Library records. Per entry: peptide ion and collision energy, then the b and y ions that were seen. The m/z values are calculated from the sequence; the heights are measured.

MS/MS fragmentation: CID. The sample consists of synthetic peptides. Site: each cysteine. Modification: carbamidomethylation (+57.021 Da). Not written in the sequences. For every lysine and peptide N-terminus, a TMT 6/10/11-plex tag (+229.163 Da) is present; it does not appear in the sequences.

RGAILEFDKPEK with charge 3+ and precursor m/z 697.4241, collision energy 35
376.276	6	y1
386.271	3	b1
435.274	1	b6 2+
480.318	100	y4 2+
505.318	1	y2
537.832	2	y5 2+
566.322	12	b8 2+
602.371	14	y3
611.366	13	y6 2+
675.887	4	y7 2+
732.429	1	y8 2+
744.951	15	b9 2+
788.971	1	y9 2+
853.000	12	y11 2+
857.998	8	b11 2+
869.541	5	b6
959.629	10	y4
1131.636	32	b8

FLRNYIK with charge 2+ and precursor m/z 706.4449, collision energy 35
376.276	100	y1
377.239	43	b1
380.737	4	b4 2+
462.269	13	b5 2+
489.360	15	y2
490.323	15	b2
518.329	8	y6 2+
518.811	14	b6 2+
646.424	52	b3
652.423	31	y3
760.467	12	b4
766.466	47	y4
922.567	6	y5
923.530	17	b5
1035.651	22	y6
1036.614	68	b6

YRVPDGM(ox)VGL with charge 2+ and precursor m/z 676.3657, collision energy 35
430.745	100	b5 2+
532.773	8	b7 2+
582.308	15	b8 2+
610.818	15	b9 2+
860.483	23	b5

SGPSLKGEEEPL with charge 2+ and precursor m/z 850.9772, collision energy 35
317.202	2	b1
374.224	1	b2
514.829	7	b6 2+
543.340	2	b7 2+
558.308	1	b4
607.861	16	b8 2+
671.393	2	b5
672.382	33	b9 2+
673.304	5	y6
736.904	100	b10 2+
785.430	10	b11 2+
1028.651	2	b6
1030.562	3	y7
1327.731	2	y10
1343.757	1	b9
1384.752	2	y11
1472.800	4	b10

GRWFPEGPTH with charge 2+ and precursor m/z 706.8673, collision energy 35
257.124	3	y2
287.192	2	b1
354.177	7	y3
411.199	46	y4
437.250	5	b5 2+
443.293	9	b2
501.772	60	b6 2+
530.282	11	b7 2+
540.241	4	y5
563.775	3	y9 2+
578.809	22	b8 2+
629.372	91	b3
637.294	76	y6
776.440	59	b4
784.362	9	y7
873.493	5	b5
970.442	6	y8
1002.536	100	b6
1059.557	21	b7
1126.543	1	y9
1156.610	2	b8
1257.658	51	b9

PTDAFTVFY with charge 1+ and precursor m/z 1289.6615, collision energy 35
428.271	2	b2
543.298	35	b3
614.335	15	b4
747.371	2	y6
761.403	24	b5
862.451	38	b6
961.519	66	b7
1108.588	100	b8

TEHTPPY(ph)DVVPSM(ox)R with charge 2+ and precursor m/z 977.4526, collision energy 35
331.218	5	b1
409.186	2	y3
460.260	25	b2
506.239	58	y4
597.319	29	b3
605.308	11	y5
625.768	1	b8 2+
675.302	2	b9 2+
679.297	1	y11 2+
698.367	93	b4
704.376	32	y6
724.837	2	b10 2+
747.826	3	y12 2+
773.363	3	b11 2+
795.420	2	b5
812.347	2	y13 2+
819.403	4	y7
890.397	4	b13 2+
892.473	5	b6
1062.433	1	y8
1135.502	4	b7
1159.485	10	y9
1250.529	34	b8
1256.538	100	y10
1349.598	10	b9
1357.586	12	y11
1448.666	77	b10
1494.645	8	y12
1545.719	1	b11
1623.687	2	y13
1779.786	4	b13

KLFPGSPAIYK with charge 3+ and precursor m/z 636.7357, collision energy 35
294.218	13	b1 2+
350.760	33	b2 2+
376.276	23	y1
410.760	33	y5 2+
424.294	100	b3 2+
454.276	2	y6 2+
472.820	7	b4 2+
501.331	28	b5 2+
531.313	55	y8 2+
539.339	83	y2
544.847	71	b6 2+
587.428	8	b1
593.373	3	b7 2+
604.847	33	y9 2+
628.892	47	b8 2+
652.423	37	y3
685.434	49	b9 2+
700.512	10	b2
723.460	20	y4
766.966	7	b10 2+
820.513	67	y5
847.581	35	b3
907.545	7	y6
964.567	7	y7
1001.655	4	b5
1061.619	49	y8
1088.687	20	b6
1208.688	3	y9
1256.777	2	b8
1321.772	1	y10
1369.861	1	b9

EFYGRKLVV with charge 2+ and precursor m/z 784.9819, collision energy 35
344.252	1	y4 2+
359.213	8	b1
441.737	5	b5 2+
506.281	6	b2
532.345	3	y7 2+
605.879	33	y8 2+
620.366	13	b6 2+
669.345	9	b3
676.908	39	b7 2+
687.497	10	y4
726.366	100	b4
843.598	2	y5
882.467	5	b5
900.619	6	y6
1063.682	7	y7
1210.751	9	y8
1239.725	1	b6

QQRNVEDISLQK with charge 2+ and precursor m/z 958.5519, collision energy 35
358.229	2	b1
376.276	12	y1
486.287	3	b2
504.334	10	y2
550.288	3	b7 2+
606.830	1	b8 2+
617.418	7	y3
642.388	4	b3
650.346	1	b9 2+
704.450	16	y4
706.888	3	b10 2+
715.912	3	y10 2+
756.431	3	b4
770.918	11	b11 2+
779.941	3	y11 2+
817.534	83	y5
855.500	4	b5
932.561	21	y6
984.542	19	b6
1061.604	4	y7
1099.569	100	b7
1160.672	4	y8
1212.653	9	b8
1274.715	7	y9
1299.685	3	b9
1412.770	5	b10
1430.816	1	y10
1540.828	9	b11
1558.875	6	y11

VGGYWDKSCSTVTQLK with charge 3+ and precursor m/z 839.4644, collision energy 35
329.239	8	b1
359.737	4	y4 2+
376.276	22	y1
386.260	4	b2
443.282	4	b3
489.360	14	y2
503.311	2	y7 2+
606.345	4	b4
617.418	6	y3
626.842	4	y9 2+
632.858	18	b7 2+
676.374	10	b8 2+
718.466	29	y4
756.389	20	b9 2+
799.906	14	b10 2+
805.471	100	y10 2+
817.534	14	y5
850.429	6	b11 2+
862.984	4	y11 2+
899.964	33	b12 2+
907.451	45	b6
918.582	8	y6
950.487	14	b13 2+
956.024	12	y12 2+
1005.614	14	y7
1014.517	14	b14 2+
1037.556	2	y13 2+
1066.067	12	y14 2+
1071.059	10	b15 2+
1094.577	39	y15 2+
1165.645	8	y8
1252.677	2	y9
1351.741	4	b8